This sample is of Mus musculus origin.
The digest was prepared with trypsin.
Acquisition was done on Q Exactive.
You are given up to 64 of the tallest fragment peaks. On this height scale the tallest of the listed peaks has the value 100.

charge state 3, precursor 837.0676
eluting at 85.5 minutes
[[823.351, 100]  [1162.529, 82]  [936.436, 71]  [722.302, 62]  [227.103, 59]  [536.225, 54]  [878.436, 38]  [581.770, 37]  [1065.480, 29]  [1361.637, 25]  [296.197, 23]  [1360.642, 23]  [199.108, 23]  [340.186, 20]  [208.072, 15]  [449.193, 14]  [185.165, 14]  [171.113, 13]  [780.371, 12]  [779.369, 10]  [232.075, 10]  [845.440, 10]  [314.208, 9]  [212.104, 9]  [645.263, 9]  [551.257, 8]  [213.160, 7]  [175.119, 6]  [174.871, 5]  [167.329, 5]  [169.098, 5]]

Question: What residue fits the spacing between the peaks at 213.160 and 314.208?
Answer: The two peaks differ by 101.048; this matches threonine (T), residue mass 101.048.

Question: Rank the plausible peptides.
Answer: VLTVAC[Carbamidomethyl]AFTGEPTPEITWSC[Carbamidomethyl]GGR (99%)

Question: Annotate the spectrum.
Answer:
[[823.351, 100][y7]  [1162.529, 82][y10]  [936.436, 71][y8]  [722.302, 62][y6]  [227.103, 59][int. EP]  [536.225, 54][y5]  [878.436, 38][unknown]  [581.770, 37][y10++]  [1065.480, 29][y9]  [1361.637, 25][y12 iso1]  [296.197, 23][b3-H2O]  [1360.642, 23][y12]  [199.108, 23][int. PT]  [340.186, 20][int. PEI]  [208.072, 15][unknown]  [449.193, 14][y4]  [185.165, 14][a2]  [171.113, 13][int. VA]  [780.371, 12][unknown]  [779.369, 10][unknown]  [232.075, 10][int. AC[Carbamidomethyl]]  [845.440, 10][unknown]  [314.208, 9][b3]  [212.104, 9][unknown]  [645.263, 9][unknown]  [551.257, 8][unknown]  [213.160, 7][b2]  [175.119, 6][y1]  [174.871, 5][unknown]  [167.329, 5][unknown]  [169.098, 5][unknown]]

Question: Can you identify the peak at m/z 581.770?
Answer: m/z: 581.770 | Ion: y10++ | Description: the last 10 residues (PEITWSCGGR), charge 2+

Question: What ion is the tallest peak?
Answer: m/z 823.351 is identified as y7, representing the last 7 residues (TWSCGGR), charge 1+.

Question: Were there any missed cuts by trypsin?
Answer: No missed cleavages.